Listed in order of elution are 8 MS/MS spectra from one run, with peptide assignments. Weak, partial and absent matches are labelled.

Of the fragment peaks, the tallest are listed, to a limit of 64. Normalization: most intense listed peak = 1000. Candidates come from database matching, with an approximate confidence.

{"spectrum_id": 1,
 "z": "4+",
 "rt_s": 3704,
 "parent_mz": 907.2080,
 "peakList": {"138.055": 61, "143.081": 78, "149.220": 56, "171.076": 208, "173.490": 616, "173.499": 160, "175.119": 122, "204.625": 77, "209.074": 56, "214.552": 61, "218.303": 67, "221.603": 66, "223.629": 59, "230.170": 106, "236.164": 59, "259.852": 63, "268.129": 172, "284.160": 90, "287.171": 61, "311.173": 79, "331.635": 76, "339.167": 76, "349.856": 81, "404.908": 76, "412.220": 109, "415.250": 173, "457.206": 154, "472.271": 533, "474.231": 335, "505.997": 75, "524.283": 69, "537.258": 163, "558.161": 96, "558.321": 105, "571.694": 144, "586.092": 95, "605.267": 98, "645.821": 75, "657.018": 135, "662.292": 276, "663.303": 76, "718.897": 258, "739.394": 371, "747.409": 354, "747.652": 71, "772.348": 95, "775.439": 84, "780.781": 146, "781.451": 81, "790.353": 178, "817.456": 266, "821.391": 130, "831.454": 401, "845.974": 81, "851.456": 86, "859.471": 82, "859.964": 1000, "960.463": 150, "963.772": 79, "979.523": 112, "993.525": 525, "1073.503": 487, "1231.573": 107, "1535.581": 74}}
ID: [+229.1629]-GGAGPP[+15.9949]GPEGGK[+229.1629]GPAGP[+15.9949]PGPP[+15.9949]GAAGTP[+15.9949]GLQGMP[+15.9949]GER [20%]; alternatively [+229.1629]-GGAGP[+15.9949]PGPEGGK[+229.1629]GPAGPP[+15.9949]GPP[+15.9949]GAAGTP[+15.9949]GLQGMP[+15.9949]GER [20%]
Localization is not certain.
Precursor neutral mass: 3624.803 Da
Peak annotations, taking the likeliest candidate: int(AA) 143.081, int(P[+15.9949]G) 171.076, y1+ 175.119, intact tag 230.170, int(GPP[+15.9949]) 268.129, int(P[+15.9949]GL) 284.160, int(AGPP[+15.9949]) 339.167, int(P[+15.9949]GLQ) 412.220, b3+ 415.250, y4-NH3+ 457.206, b4+ 472.271, y4+ 474.231, y10++ 537.258, y5+ 605.267, y6+ 662.292, b12++ 718.897, b7+ 739.394, b13++ 747.409, y7+ 790.353, b15++ 831.454, b16-NH3++ 851.456, b16++ 859.964, y9+ 960.463, b19++ 993.525, y10+ 1073.503, y12+ 1231.573

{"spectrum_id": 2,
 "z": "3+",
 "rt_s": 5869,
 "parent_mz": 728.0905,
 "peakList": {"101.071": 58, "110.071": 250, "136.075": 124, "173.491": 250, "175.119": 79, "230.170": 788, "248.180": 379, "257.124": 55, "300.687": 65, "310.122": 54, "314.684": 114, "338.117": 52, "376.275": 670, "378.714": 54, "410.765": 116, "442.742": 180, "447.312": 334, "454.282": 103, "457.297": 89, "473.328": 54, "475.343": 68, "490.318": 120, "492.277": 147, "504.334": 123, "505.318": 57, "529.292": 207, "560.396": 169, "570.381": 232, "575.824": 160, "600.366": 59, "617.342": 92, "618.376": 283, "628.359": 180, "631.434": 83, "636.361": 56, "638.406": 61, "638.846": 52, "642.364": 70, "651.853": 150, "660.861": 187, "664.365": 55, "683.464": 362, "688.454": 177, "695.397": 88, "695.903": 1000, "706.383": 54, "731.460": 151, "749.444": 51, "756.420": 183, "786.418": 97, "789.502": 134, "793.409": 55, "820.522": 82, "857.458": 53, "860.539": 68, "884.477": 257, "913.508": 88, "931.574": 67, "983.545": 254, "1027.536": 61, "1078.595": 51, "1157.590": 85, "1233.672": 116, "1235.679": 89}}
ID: [+229.1629]-VQLLHSQN[+0.9840]TSLINQK[+229.1629] [85%]; alternatively [+229.1629]-VQLLHSQ[+0.9840]NTSLINQK[+229.1629] [15%]
Localization is not certain.
Mods: a TMT 6/10/11-plex tag on the N-terminus, deamidation on N8 and a TMT 6/10/11-plex tag on K15
Monoisotopic mass: 2181.2523 Da
Error: -1.2 ppm
Cleavages seen: 11 of 14
Precursor neutral mass: 2181.250 Da
Residues whose order the peaks leave open: V1-Q2, Q7-N8, S10-L11
Peak annotations, taking the likeliest candidate: imm. Q 101.071, imm. H 110.071, intact tag 230.170, y1+ 376.275, b5++ 410.765, b6++ 454.282, b2+ 457.297, y2+ 504.334, b3+ 570.381, b8++ 575.824, y3-H2O+ 600.366, b9-H2O++ 617.342, y3+ 618.376, b10-H2O++ 660.861, b4+ 683.464, y4+ 731.460, b5+ 820.522, y6+ 931.574, b9-H2O+ 1233.672

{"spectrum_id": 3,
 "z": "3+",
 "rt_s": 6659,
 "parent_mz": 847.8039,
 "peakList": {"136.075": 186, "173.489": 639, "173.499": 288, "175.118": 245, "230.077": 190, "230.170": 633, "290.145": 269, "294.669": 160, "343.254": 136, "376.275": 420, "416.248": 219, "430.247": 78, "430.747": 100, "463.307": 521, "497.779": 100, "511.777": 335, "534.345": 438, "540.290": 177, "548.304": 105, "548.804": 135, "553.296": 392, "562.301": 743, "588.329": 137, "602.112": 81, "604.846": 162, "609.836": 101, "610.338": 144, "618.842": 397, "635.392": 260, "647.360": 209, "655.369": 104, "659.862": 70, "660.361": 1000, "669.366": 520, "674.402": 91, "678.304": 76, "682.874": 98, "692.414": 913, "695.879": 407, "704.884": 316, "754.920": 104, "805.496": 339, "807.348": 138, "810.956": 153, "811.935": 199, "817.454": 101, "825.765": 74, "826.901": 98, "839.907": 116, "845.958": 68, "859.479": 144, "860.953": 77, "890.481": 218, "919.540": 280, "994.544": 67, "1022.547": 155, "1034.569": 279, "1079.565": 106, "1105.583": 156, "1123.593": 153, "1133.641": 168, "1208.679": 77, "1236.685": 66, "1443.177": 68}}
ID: [+229.1629]-RSDTGLYTITAVN[+0.9840]NLGTASK[+229.1629] [99%]
Mods: a TMT 6/10/11-plex tag on the N-terminus, deamidation on N13 and a TMT 6/10/11-plex tag on K20
Monoisotopic mass: 2540.3852 Da
Error: +1.8 ppm
Cleavages seen: 15 of 19
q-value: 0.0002
Precursor neutral mass: 2540.390 Da
Residues whose order the peaks leave open: R1-D3, T4-L6
Peak annotations: imm. Y 136.075, int(N[+0.9840]N) 230.077, intact tag 230.170, b3++ 294.669, y1+ 376.275, b6++ 430.247, y2+ 463.307, b7++ 511.777, y3+ 534.345, b8-H2O++ 553.296, b8++ 562.301, b3+ 588.329, b9-H2O++ 609.836, b9-H2O++ isotope 610.338, b9++ 618.842, y4+ 635.392, b10-H2O++ 660.361, b10++ 669.366, y5-H2O+ 674.402, y5+ 692.414, b11-H2O++ 695.879, b11++ 704.884, y6+ 805.496, b13++ 811.935, b6+ 859.479, y7+ 919.540, b7+ 1022.547, y8+ 1034.569, b8-H2O+ 1105.583, b8+ 1123.593, y9+ 1133.641, a9+ 1208.679, b9+ 1236.685

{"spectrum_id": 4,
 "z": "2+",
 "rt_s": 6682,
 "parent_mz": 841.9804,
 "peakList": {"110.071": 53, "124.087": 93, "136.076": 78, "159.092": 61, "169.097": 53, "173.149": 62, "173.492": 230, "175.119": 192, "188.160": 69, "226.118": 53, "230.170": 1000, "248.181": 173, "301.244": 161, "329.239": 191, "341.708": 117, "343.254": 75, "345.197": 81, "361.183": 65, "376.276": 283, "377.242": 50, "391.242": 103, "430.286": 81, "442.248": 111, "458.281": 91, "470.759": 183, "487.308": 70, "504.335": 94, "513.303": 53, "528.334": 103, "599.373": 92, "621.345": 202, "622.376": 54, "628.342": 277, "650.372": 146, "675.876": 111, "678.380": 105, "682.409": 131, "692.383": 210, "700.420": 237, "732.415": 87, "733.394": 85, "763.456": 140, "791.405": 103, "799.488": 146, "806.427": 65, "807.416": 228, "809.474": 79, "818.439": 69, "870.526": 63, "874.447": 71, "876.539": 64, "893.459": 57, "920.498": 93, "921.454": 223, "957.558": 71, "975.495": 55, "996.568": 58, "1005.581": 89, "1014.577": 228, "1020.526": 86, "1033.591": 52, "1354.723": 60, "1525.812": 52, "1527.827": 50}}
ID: no peptide assigned
Precursor neutral mass: 1681.946 Da

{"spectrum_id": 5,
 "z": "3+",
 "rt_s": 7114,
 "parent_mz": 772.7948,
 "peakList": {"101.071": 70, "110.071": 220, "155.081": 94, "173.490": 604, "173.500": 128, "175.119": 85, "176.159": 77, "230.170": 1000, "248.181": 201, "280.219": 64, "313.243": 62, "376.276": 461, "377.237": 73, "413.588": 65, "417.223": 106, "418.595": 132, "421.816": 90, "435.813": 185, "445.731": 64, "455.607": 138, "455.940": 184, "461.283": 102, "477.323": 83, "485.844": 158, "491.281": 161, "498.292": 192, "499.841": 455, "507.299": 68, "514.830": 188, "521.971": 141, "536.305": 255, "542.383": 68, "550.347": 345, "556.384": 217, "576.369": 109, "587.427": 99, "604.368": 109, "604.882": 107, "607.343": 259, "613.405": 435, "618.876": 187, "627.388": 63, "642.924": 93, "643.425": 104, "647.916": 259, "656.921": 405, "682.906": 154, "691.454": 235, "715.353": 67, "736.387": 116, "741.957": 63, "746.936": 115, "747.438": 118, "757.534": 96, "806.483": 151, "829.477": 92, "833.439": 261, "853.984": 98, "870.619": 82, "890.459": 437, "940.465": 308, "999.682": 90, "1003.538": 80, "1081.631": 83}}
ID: [+229.1629]-K[+229.1629]LGLQLNSLGPEAC[+57.0215]K[+229.1629] at M+1 [99%]
Mods: a TMT 6/10/11-plex tag on the N-terminus, a TMT 6/10/11-plex tag on K1, carbamidomethylation on C14 and a TMT 6/10/11-plex tag on K15
Monoisotopic mass: 2314.3651 Da
Cleavages seen: 13 of 14
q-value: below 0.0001
Precursor neutral mass: 2315.363 Da (M+1 peak)
Residues whose order the peaks leave open: L2-G3
Peak annotations: imm. Q 101.071, intact tag 230.170, y1+ 376.276, y5++ 417.223, b4++ 435.813, y6++ 445.731, b5++ 499.841, y2+ 536.305, b6++ 556.384, b1+ 587.427, y3+ 607.343, b7++ 613.405, b8-H2O++ 647.916, b8++ 656.921, y4+ 736.387, b3+ 757.534, y5+ 833.439, b4+ 870.619, y6+ 890.459, y7+ 1003.538

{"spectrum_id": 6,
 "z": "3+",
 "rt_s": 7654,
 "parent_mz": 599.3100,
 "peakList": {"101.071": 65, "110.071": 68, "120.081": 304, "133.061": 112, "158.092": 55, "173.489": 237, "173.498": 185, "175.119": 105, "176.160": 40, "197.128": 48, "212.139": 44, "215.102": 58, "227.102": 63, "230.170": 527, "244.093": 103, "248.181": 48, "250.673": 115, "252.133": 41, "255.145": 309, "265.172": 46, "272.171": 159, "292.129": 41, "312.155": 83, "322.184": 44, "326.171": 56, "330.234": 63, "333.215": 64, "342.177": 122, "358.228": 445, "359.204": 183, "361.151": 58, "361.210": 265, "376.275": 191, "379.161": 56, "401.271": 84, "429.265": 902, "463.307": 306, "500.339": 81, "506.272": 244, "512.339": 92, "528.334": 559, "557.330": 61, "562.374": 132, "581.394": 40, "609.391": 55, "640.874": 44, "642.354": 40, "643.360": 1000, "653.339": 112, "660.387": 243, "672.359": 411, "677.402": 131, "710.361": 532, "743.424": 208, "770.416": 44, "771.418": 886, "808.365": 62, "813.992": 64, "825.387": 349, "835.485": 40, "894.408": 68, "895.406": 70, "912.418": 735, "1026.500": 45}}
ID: [+229.1629]-QAVDQISN[+0.9840]GFFSPR [99%]
Mods: a TMT 6/10/11-plex tag on the N-terminus and deamidation on N8
Monoisotopic mass: 1794.9104 Da
Error: -1.2 ppm
Cleavages seen: 13 of 13
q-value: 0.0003
Precursor neutral mass: 1794.908 Da
Residues whose order the peaks leave open: none
Peak annotations: imm. Q 101.071, imm. F 120.081, y1-NH3+ 158.092, y1+ 175.119, int(VD) 215.102, intact tag 230.170, int(DQ) 244.093, y2-NH3+ 255.145, y2+ 272.171, a1+ 330.234, y3-NH3+ 342.177, b1+ 358.228, y3+ 359.204, a2+ 401.271, b2+ 429.265, a3+ 500.339, y4+ 506.272, b3+ 528.334, b4+ 643.360, y5+ 653.339, y6+ 710.361, a5+ 743.424, b5+ 771.418, y7-NH3+ 808.365, y7+ 825.387, y8-H2O+ 894.408, y8-H2O+ isotope 895.406, y8+ 912.418

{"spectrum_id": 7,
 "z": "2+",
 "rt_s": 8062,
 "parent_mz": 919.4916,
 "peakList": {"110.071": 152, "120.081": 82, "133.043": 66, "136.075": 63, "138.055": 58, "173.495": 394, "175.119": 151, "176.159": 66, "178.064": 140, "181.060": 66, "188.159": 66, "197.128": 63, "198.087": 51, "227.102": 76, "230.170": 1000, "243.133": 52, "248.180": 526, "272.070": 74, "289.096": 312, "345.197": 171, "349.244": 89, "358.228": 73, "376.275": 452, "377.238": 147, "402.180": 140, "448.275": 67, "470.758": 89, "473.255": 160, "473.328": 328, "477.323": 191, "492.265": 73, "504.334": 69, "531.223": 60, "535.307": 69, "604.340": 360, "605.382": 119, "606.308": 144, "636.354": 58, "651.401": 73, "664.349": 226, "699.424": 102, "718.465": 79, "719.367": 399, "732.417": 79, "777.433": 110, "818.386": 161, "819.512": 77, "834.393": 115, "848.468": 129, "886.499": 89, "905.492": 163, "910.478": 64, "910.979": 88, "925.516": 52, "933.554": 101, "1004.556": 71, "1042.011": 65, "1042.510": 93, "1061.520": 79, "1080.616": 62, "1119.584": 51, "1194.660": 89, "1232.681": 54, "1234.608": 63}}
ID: [+229.1629]-DFNPDVQAAFQK[+229.1629] [99%]
Mods: a TMT 6/10/11-plex tag on the N-terminus and a TMT 6/10/11-plex tag on K12
Monoisotopic mass: 1836.9776 Da
Error: -4.9 ppm
Cleavages seen: 7 of 11
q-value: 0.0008
Precursor neutral mass: 1836.969 Da
Residues whose order the peaks leave open: P4-D5, V6-A9
Peak annotations: imm. F 120.081, intact tag 230.170, b1+ 345.197, y1+ 376.275, b2+ 492.265, y2+ 504.334, b3+ 606.308, y3+ 651.401, b5+ 818.386, parent-NH3++ 910.979, y9+ 1232.681

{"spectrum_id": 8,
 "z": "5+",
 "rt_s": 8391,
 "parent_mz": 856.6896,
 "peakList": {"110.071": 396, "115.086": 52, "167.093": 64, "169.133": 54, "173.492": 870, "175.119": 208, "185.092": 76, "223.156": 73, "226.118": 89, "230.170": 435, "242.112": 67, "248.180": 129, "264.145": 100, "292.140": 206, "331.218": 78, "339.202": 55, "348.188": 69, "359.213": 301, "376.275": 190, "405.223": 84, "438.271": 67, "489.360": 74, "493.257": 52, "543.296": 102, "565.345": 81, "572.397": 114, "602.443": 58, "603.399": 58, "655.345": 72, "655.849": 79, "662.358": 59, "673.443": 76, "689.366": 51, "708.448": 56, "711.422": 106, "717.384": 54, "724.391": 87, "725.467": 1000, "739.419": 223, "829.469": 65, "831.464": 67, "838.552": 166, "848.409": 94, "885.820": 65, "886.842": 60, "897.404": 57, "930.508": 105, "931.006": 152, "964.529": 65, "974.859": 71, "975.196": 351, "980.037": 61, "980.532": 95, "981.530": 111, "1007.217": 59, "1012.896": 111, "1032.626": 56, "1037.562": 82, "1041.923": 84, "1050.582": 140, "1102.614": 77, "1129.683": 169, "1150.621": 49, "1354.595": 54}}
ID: [+229.1629]-EPSPVPQPENK[+229.1629]PESK[+229.1629]PGPAGPDLLPGHIPIQVIR at M+1 [90%]
Mods: a TMT 6/10/11-plex tag on the N-terminus, a TMT 6/10/11-plex tag on K11 and a TMT 6/10/11-plex tag on K15
Monoisotopic mass: 4277.4145 Da
Cleavages seen: 13 of 33
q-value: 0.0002
Precursor neutral mass: 4278.412 Da (M+1 peak)
Residues whose order the peaks leave open: P2-S3, P4-V5, P6-Q7, P8-K11, P12-G17, P18-D22, G26-H27, P29-I33
Peak annotations: imm. H 110.071, y1+ 175.119, int(PS) 185.092, int(PQ) 226.118, intact tag 230.170, int(PGH) 292.140, a1+ 331.218, int(PIQ) 339.202, b1+ 359.213, int(LPGH) 405.223, int(PIQV) 438.271, b3+ 543.296, y10++ 565.345, a5+ 711.422, y6+ 725.467, b5+ 739.419, b17+++ 829.469, b11++ 831.464, y7+ 838.552, b7+ 964.529, b22+++ 975.196, b23+++ 1012.896, y9+ 1032.626, b24+++ 1050.582, y10+ 1129.683

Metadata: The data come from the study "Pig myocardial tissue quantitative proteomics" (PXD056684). Sample source (organism): Sus scrofa domesticus. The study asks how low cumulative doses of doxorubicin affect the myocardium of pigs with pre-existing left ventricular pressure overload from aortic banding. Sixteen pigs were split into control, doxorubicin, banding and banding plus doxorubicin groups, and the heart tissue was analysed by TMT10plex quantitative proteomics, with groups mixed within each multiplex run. Myocardial proteins were digested with trypsin on 30K filters and labelled with TMT10plex. Peptides were separated on a 50 cm C18 nano-column with a 300 min gradient and analysed on an Orbitrap Fusion by DDA with HCD fragmentation. Sample conditions: strain: Large White; material: myocardial tissue. Protein digestion was performed with trypsin. Acquisition details: instrument Orbitrap Fusion, fragmentation HCD.